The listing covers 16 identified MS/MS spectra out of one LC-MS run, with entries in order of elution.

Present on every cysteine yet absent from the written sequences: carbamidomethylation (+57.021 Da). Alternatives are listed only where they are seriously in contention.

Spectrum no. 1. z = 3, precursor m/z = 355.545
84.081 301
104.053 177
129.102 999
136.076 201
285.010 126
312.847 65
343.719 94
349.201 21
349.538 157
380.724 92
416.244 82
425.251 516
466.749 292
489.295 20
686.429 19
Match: SKYGTKRPK
Certainty: probable, 90%
Share of listed intensity explained: 76%; Measured neutral mass: 1063.613 Da
Identified fragments:
84.081 immonium K-NH3
129.102 y1-H2O
136.076 immonium Y
343.719 y6^2
349.538 parent-H2O^3
416.244 y7-H2O^2
425.251 y7^2
489.295 y8^2
686.429 y6

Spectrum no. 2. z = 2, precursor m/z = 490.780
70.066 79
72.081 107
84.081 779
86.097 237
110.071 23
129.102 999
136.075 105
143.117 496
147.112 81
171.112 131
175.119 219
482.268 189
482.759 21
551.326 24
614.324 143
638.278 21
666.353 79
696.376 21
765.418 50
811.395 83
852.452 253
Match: KSVDFTKR
Certainty: confident, 99%
Share of listed intensity explained: 41%; Measured neutral mass: 979.545 Da
Identified fragments:
72.081 immonium V
84.081 immonium K-NH3
175.119 y1
482.268 parent-NH3^2
551.326 y4
666.353 y5
765.418 y6
852.452 y7

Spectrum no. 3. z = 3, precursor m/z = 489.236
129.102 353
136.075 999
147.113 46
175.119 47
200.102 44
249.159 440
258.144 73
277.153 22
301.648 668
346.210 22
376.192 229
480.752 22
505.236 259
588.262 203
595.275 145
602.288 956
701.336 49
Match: YLKEQSDPENSR
Certainty: probable, 90%
Share of listed intensity explained: 84%; Measured neutral mass: 1464.686 Da
Identified fragments:
136.075 immonium Y
175.119 y1
249.159 a2
258.144 int(KE)
277.153 b2
301.648 y5^2
376.192 y3
505.236 y4
595.275 y10^2
602.288 y5

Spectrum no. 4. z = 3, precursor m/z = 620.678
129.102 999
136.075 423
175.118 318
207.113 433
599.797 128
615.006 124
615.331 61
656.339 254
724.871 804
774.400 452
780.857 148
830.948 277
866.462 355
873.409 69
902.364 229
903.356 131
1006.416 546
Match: KAIVHLYNATSPSFRR
Certainty: probable, 90%
Share of listed intensity explained: 55%; Measured neutral mass: 1859.012 Da
Identified fragments:
136.075 immonium Y
175.118 y1
599.797 y10^2
615.006 parent-NH3^3
656.339 y11^2
724.871 y12^2
774.400 y13^2
830.948 y14^2
866.462 y15^2

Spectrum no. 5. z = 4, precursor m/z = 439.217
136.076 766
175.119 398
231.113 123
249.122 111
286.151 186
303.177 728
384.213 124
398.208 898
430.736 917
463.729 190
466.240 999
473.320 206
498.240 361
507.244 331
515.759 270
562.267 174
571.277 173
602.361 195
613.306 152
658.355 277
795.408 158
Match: TRDATLHMSQFYQR
Certainty: confident, 99%
Share of listed intensity explained: 75%; Measured neutral mass: 1752.839 Da
Identified fragments:
136.076 immonium Y
175.119 y1
286.151 y2-NH3
303.177 y2
398.208 b7^2
463.729 b8^2
466.240 y3
498.240 b9-H2O^2
507.244 b9^2
562.267 b10-H2O^2
571.277 b10^2
613.306 y4
658.355 b6
795.408 b7

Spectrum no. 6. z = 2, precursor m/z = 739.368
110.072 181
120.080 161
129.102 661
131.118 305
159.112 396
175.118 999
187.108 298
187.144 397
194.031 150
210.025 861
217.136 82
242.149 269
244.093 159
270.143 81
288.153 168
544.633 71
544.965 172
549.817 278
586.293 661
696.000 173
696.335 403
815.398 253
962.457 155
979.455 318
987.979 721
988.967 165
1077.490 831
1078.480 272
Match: SVTIDFTQPEGQR
Certainty: confident, 99%
Share of listed intensity explained: 46%; Measured neutral mass: 1476.721 Da
Identified fragments:
120.080 immonium F
159.112 a2
175.118 y1
187.108 b2
270.143 b3-H2O
288.153 b3
586.293 y5
696.335 y6-H2O
815.398 y7
962.457 y8
1077.490 y9

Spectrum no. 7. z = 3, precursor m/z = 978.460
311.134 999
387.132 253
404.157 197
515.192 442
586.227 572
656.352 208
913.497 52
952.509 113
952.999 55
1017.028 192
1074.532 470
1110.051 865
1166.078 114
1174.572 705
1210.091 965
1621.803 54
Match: [Gln->pyro-Glu]-QGSMQAEADEANLYQAENRGELKGNVK
Certainty: probable, 90%
Share of listed intensity explained: 76%; Measured neutral mass: 2932.358 Da
Identified fragments:
387.132 b4
404.157 int(GSMQ)
515.192 b5
586.227 b6
952.509 y17^2
1017.028 y18^2
1074.532 y19^2
1110.051 y20^2
1174.572 y21^2
1210.091 y22^2

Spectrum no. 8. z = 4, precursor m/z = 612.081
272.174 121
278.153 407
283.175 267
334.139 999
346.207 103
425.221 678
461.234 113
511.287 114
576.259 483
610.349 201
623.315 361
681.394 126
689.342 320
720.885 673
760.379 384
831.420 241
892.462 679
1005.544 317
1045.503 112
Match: LAQAHVSQGLPGKLDVAALDDAQK
Certainty: probable, 90%
Share of listed intensity explained: 60%; Measured neutral mass: 2444.295 Da
Identified fragments:
283.175 int(PGK)
346.207 y3
461.234 y4
511.287 int(PGKLD)
576.259 y5
610.349 int(PGKLDV)
689.342 y6
720.885 y14^2
760.379 y7
831.420 y8
892.462 b9
1005.544 b10
1045.503 y10

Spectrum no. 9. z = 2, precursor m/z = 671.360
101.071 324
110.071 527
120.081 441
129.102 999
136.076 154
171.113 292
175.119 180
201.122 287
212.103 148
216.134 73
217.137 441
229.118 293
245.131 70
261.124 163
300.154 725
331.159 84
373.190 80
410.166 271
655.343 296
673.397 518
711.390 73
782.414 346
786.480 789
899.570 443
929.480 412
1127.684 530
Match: LGELFAEAVQHK
Certainty: probable, 90%
Share of listed intensity explained: 45%; Measured neutral mass: 1340.705 Da
Identified fragments:
101.071 immonium Q
110.071 immonium H
120.081 immonium F
129.102 y1-H2O
171.113 b2
300.154 b3
782.414 y7
929.480 y8
Probably mixed in: SKDLLITANLVR, charge 2, m/z 671.90; its peaks: y1 175.119, b2 216.134, b3 331.159, y6 673.397, y7 786.480, y8 899.570

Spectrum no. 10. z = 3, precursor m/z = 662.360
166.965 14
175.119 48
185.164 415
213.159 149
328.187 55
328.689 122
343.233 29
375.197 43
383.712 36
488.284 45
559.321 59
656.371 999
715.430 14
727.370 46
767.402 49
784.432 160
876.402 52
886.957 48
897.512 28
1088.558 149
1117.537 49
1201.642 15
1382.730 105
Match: LVDFKPGTTEIQPALAER
Certainty: confident, 99%
Share of listed intensity explained: 93%; Measured neutral mass: 1984.058 Da
Identified fragments:
175.119 y1
185.164 a2
213.159 b2
328.187 b3
328.689 y6^2
375.197 y3
383.712 y7-H2O^2
488.284 y4
559.321 y5
656.371 y6
767.402 y7-NH3
784.432 y7
886.957 y16^2
897.512 y8
1088.558 b10
1201.642 b11
1382.730 y13

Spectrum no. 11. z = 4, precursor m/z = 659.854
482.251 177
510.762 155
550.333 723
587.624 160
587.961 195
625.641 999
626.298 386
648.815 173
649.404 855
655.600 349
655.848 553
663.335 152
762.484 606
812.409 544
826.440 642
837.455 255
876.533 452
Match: QREIVAEHGFELVDHNLVLYVR
Certainty: probable, 90%
Share of listed intensity explained: 95%; Measured neutral mass: 2635.387 Da
Identified fragments:
482.251 b8^2
510.762 b9^2
550.333 y4
587.624 b15^3
587.961 b15^3 isotope
625.641 b16^3
648.815 b11^2
649.404 y5
655.600 parent-NH3^4
655.848 parent-NH3^4 isotope
663.335 b17^3
762.484 y6
812.409 b14^2
826.440 b7
837.455 y14^2
876.533 y7

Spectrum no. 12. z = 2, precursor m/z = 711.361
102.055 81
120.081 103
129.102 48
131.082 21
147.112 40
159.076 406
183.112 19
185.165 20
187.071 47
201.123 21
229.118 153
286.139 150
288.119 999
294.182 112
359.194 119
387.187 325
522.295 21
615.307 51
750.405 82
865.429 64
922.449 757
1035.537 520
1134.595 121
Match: TGEVLGDLDEVFK
Certainty: confident, 99%
Share of listed intensity explained: 98%; Measured neutral mass: 1420.707 Da
Identified fragments:
102.055 immonium E
120.081 immonium F
129.102 y1-H2O
131.082 a2
147.112 y1
159.076 b2
187.071 int(GE)
201.123 int(EV-CO)
229.118 int(EV)
286.139 int(GEV)
288.119 b3
294.182 y2
359.194 a4
387.187 b4
522.295 y4
750.405 y6
865.429 y7
922.449 y8
1035.537 y9
1134.595 y10

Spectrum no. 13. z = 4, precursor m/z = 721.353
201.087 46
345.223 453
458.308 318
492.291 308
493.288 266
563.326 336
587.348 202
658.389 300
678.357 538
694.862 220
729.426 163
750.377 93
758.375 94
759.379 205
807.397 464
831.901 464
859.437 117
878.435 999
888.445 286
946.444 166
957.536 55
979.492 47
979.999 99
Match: AKGHVPFLDMAYQGFGDGIAEDAFAVR
Certainty: probable, 90%
Share of listed intensity explained: 66%; Measured neutral mass: 2881.383 Da
Identified fragments:
201.087 int(AE)
345.223 y3
492.291 y4
493.288 b5
563.326 y5
678.357 y6
758.375 b14^2
807.397 y7
831.901 b15^2
878.435 y8
946.444 b18^2

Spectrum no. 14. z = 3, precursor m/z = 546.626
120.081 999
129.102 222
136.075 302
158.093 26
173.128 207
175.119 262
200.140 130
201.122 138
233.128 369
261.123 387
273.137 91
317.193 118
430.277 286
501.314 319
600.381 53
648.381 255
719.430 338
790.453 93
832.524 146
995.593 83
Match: VSNALEYAAAFAIAAR
Certainty: probable, 90%
Share of listed intensity explained: 55%; Measured neutral mass: 1636.856 Da
Identified fragments:
120.081 immonium F
136.075 immonium Y
158.093 y1-NH3
175.119 y1
317.193 y3
430.277 y4
501.314 y5
648.381 y6
790.453 y8

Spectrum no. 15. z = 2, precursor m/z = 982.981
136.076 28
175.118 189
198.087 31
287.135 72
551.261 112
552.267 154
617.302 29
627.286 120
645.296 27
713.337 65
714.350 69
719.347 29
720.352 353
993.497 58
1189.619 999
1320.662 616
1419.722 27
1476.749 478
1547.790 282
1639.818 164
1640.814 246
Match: GSAAMAGVMPVAELATAFDR
Certainty: probable, 90%
Share of listed intensity explained: 71%; Measured neutral mass: 1963.947 Da
Identified fragments:
175.118 y1
198.087 b3-H2O
287.135 b4
617.302 a8
627.286 b8-H2O
645.296 b8
993.497 y9
1189.619 y11
1320.662 y12
1419.722 y13
1476.749 y14
1547.790 y15

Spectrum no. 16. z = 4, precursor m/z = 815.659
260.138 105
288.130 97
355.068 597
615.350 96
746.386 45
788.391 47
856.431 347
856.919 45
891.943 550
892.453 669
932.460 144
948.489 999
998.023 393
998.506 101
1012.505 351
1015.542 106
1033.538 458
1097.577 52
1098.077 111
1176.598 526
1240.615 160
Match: SIYTWEQSAQAVLASANWLKHEMPAAAASK
Certainty: probable, 90%
Share of listed intensity explained: 74%; Measured neutral mass: 3258.607 Da
Identified fragments:
260.138 int(TW-CO)
288.130 int(TW)
615.350 y7
746.386 y8
856.431 y16^2
891.943 y17^2
932.460 y26^3
948.489 y18^2
998.023 y19^2
1012.505 y10
1033.538 y20^2
1097.577 y21^2
1098.077 y21^2 isotope
1176.598 y23^2
1240.615 y24^2

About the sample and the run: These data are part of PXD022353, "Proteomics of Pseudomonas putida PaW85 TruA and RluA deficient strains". The sample under study is from Pseudomonas putida KT2440. The sample: strain: PaW85 (KT2440 isogenic); material: whole cells; genotype: truA deletion; medium: M9 glucose + casamino acids; time: mid-log phase. For digestion, trypsin was used. For these measurements the instrument was LTQ Orbitrap XL.